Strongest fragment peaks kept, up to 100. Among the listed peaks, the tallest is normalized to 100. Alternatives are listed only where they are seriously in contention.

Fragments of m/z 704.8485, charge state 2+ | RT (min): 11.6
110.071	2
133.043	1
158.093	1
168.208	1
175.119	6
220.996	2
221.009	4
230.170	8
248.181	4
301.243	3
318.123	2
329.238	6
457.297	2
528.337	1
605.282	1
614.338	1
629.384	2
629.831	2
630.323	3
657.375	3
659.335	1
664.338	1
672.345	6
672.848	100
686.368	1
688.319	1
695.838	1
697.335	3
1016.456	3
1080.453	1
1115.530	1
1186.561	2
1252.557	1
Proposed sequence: [TMT6plex]-VQAEM[Oxidation]AQAC[Carbamidomethyl]R [0.99]
Molecular formula: C53[13C]4H98N17[15N]O19S2
Precursor mass error: +1.6 ppm
Explained intensity: 79%
Backbone bonds with an ion: 6 of 9
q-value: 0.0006
Source protein: Gamma-glutamyl phosphate reductase (proA, A0ABX6NCR7)
Protein's organism: Oceanidesulfovibrio marinus
Measured neutral mass: 1407.682 Da
Residues the ladder does not order: A6-C9
Annotated peaks:
- 133.043: imm(C(cam))
- 158.093: y1-NH3+
- 175.119: y1+
- 230.170: intact tag
- 301.243: a1+
- 318.123: y2-NH3+
- 329.238: b1+
- 457.297: b2+
- 528.337: b3+
- 605.282: y5+
- 629.384: a4+
- 657.375: b4+
- 672.848: parent-CH4SO++
- 688.319: y6-CH4SO+
- 695.838: parent-H2O++
- 1016.456: y9-CH4SO+
- 1080.453: y9+

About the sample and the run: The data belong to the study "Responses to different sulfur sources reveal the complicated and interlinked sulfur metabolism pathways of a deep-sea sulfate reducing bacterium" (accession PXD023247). Sampled organism(s): Oceanidesulfovibrio marinus. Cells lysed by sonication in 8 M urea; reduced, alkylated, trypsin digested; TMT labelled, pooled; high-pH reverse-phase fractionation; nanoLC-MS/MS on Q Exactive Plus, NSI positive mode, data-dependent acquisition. Cleaved with trypsin. Setup: Q Exactive Plus, HCD.